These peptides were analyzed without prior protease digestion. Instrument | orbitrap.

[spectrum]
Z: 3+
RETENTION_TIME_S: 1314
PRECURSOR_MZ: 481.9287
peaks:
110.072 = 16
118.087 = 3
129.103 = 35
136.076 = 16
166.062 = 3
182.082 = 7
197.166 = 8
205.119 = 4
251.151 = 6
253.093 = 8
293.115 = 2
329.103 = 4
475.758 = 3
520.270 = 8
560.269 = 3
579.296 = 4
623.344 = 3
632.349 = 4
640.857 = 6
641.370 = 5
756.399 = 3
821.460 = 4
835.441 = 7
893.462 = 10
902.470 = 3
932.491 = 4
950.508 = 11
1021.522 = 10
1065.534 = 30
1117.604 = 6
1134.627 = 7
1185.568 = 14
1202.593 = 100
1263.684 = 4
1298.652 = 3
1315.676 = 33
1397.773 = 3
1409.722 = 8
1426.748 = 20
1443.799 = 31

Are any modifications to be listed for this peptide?
The answer is no.

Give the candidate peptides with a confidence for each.
  KIHDENLRKQY: 99%

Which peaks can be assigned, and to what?
182.082	y1
821.460	y6
950.508	y7
475.758	y7^2
1065.534	y8
1202.593	y9
1315.676	y10
1134.627	b9
293.115	y2-NH3
932.491	y7-H2O
1185.568	y9-NH3
1298.652	y10-NH3
1117.604	b9-NH3
623.344	b10-NH3^2
251.151	int. IH
253.093	int. HD
110.072	Imm-H
136.076	Imm-Y

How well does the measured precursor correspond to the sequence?
Error in ppm: +0.9 (calculated m/z 481.9283).

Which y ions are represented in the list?
y1, y6, y7, y8, y9 and y10.